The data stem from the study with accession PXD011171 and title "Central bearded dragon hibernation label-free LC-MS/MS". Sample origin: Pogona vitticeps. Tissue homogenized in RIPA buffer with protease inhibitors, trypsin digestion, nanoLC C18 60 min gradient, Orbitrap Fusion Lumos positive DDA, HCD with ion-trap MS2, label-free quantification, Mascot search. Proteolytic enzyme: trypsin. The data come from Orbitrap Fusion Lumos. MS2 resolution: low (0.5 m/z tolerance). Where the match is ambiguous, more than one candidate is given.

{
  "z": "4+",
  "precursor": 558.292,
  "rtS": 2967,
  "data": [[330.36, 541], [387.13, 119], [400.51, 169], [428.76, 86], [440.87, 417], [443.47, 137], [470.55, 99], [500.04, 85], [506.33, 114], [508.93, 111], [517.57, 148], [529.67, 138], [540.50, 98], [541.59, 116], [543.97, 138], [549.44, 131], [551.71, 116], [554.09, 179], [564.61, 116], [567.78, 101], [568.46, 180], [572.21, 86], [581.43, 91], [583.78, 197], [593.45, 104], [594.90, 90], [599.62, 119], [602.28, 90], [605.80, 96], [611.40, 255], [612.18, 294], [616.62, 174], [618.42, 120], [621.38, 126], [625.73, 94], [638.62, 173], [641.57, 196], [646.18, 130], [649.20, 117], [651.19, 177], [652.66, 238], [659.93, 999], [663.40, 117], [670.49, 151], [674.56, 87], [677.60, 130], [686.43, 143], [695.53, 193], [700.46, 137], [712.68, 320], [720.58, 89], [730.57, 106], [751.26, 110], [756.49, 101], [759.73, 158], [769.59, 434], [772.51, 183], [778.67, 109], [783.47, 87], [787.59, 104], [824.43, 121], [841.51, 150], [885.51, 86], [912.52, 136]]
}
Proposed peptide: NQKVIEEAPSTFLDPETRR, probability 0.99
Modified residues: none | Theoretical neutral mass: 2229.1390 Da | Intensity explained: 18% | Organism: Pogona vitticeps | Observed mass: 2229.139 Da
Fragment annotation:
mz,ion
659.93,y11²⁺
470.55,b4
712.68,b6
841.51,b7
599.62,b11²⁺
695.53,y12²⁺ or b6-NH3